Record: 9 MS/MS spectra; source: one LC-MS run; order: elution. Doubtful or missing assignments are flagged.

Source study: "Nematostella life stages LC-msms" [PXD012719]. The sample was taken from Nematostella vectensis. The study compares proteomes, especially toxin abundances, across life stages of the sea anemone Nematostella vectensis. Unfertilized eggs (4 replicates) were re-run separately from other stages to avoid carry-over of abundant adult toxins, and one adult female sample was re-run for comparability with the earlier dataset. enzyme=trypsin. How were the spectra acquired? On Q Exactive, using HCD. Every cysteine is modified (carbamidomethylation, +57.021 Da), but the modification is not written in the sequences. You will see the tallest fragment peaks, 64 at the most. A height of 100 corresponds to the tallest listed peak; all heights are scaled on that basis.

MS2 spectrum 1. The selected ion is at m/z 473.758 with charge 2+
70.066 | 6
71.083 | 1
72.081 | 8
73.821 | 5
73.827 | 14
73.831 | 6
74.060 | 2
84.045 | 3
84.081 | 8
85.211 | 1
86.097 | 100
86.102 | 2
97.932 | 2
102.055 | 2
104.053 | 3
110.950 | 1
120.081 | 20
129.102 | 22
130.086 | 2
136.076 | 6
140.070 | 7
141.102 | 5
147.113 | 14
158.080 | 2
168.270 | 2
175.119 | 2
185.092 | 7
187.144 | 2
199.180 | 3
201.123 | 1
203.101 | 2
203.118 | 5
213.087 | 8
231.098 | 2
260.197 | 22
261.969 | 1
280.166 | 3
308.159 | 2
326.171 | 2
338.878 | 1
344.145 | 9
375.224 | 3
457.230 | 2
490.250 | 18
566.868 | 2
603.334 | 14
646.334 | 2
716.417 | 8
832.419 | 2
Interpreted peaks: -
What it could be: no reliable match

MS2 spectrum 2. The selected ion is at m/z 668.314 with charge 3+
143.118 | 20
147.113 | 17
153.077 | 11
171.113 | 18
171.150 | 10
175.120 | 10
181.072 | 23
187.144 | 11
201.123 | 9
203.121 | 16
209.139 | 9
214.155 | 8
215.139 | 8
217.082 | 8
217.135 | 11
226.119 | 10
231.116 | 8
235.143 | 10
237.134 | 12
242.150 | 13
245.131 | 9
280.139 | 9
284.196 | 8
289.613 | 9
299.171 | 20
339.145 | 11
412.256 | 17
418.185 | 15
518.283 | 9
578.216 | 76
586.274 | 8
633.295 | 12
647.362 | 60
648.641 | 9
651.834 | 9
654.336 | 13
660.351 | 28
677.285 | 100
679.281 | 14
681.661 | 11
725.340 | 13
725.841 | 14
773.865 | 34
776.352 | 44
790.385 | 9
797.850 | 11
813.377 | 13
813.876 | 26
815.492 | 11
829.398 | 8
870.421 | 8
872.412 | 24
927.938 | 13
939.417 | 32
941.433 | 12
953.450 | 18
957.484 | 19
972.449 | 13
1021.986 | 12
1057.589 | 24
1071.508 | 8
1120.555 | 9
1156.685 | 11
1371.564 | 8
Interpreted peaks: -
What it could be: no confident match

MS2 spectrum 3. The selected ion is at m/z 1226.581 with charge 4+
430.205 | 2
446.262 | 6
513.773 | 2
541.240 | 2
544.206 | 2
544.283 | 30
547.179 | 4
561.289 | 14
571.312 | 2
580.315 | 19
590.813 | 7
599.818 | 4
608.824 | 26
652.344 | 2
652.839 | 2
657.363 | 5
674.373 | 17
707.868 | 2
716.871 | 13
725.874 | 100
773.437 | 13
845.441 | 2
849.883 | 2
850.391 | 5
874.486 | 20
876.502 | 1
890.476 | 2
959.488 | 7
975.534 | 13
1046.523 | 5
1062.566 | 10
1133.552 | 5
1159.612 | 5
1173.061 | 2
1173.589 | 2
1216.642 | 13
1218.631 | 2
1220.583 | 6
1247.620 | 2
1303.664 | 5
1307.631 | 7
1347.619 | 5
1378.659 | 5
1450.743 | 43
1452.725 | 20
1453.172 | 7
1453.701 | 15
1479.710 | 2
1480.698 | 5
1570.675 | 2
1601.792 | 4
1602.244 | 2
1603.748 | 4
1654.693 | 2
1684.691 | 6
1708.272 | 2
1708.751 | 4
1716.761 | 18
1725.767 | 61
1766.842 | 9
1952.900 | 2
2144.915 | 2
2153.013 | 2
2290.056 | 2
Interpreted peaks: -
What it could be: none found

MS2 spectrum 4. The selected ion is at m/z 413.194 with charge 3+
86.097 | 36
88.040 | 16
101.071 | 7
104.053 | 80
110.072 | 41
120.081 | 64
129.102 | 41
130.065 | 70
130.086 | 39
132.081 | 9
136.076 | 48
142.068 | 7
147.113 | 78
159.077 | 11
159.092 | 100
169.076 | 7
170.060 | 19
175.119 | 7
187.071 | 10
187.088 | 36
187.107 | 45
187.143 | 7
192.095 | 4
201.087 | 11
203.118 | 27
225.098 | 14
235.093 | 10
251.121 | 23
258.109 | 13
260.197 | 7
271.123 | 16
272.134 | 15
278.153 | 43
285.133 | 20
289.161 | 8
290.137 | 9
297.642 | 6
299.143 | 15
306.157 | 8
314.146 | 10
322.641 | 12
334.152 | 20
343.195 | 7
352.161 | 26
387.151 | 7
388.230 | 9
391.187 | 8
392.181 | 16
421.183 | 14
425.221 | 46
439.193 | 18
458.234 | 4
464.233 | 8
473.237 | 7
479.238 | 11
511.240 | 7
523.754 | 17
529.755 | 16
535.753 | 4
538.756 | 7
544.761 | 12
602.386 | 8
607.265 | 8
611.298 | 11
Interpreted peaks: -
What it could be: unknown

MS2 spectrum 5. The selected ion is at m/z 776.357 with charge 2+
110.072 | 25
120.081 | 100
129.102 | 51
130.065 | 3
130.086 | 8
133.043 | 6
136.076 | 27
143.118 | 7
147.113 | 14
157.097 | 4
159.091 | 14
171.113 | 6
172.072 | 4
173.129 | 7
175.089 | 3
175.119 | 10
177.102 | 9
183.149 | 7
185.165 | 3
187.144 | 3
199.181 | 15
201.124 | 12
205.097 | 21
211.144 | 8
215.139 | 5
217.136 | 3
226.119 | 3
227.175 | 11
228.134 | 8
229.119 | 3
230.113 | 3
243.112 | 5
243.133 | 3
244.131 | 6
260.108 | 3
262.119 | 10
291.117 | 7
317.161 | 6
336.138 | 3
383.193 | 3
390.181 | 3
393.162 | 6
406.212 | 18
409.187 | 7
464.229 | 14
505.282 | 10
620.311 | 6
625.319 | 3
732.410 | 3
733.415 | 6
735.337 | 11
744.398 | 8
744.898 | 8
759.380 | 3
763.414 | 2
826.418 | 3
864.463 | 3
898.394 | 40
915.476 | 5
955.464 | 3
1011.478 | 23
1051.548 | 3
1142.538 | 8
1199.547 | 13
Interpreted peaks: -
What it could be: no confident match

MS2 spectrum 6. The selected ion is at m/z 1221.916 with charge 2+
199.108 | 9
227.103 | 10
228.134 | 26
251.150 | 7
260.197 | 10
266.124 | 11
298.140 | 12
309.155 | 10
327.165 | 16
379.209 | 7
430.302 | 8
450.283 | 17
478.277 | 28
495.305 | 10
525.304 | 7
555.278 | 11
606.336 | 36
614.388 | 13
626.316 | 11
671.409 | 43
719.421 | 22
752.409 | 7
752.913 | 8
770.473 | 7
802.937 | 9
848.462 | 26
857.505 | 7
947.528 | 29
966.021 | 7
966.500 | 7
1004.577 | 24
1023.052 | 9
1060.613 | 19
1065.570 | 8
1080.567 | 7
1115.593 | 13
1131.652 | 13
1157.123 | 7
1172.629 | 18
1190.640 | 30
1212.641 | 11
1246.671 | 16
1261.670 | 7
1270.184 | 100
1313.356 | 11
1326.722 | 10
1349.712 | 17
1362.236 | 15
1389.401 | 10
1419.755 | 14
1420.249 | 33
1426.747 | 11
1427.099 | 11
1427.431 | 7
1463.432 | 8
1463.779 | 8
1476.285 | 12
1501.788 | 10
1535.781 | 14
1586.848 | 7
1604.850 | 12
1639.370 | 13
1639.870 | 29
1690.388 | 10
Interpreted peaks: -
What it could be: unassigned

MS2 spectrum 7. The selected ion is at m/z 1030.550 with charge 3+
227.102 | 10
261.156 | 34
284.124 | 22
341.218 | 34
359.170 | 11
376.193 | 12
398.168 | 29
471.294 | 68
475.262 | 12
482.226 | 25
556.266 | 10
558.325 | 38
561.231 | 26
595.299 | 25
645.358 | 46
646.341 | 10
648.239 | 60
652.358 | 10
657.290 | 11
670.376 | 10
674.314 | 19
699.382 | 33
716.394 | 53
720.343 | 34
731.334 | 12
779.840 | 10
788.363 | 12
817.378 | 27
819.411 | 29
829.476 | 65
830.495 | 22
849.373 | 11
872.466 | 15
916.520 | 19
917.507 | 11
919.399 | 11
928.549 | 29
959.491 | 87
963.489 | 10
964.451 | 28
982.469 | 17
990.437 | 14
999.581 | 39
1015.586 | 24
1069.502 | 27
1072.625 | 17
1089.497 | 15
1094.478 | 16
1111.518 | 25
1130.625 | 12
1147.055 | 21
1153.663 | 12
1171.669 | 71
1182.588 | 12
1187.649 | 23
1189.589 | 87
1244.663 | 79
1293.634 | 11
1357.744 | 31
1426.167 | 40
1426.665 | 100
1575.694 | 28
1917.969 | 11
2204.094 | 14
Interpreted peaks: -
What it could be: not identified

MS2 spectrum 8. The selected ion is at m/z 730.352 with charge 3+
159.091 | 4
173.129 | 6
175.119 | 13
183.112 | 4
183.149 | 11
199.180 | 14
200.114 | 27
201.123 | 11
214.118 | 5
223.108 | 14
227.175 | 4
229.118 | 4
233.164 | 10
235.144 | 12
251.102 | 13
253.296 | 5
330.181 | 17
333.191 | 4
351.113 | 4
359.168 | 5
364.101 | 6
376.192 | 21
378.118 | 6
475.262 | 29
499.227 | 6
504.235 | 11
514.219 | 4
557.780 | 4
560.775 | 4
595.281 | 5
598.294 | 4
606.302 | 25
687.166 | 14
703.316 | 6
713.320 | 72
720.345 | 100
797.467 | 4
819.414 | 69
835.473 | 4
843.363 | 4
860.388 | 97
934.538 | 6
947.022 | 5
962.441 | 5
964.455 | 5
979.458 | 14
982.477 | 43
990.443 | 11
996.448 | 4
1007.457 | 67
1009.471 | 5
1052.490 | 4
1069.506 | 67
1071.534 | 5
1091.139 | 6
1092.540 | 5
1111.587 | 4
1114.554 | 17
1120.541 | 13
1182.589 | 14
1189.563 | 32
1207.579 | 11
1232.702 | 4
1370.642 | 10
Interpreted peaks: -
What it could be: no reliable match

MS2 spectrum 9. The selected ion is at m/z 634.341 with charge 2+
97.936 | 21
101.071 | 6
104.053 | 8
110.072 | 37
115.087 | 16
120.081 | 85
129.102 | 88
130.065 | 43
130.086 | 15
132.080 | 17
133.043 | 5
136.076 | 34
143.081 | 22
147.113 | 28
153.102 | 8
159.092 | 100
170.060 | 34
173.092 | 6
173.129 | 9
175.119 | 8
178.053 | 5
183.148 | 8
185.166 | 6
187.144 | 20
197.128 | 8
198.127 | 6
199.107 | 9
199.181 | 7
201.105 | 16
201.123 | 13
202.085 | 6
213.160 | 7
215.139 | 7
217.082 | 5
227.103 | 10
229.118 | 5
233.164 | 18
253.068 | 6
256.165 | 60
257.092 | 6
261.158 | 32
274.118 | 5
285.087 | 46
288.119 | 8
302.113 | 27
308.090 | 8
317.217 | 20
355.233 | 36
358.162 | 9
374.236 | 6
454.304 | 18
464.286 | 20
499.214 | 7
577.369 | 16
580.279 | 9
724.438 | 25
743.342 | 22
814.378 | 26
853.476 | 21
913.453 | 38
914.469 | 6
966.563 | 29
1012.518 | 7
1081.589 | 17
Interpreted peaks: -
What it could be: no confident match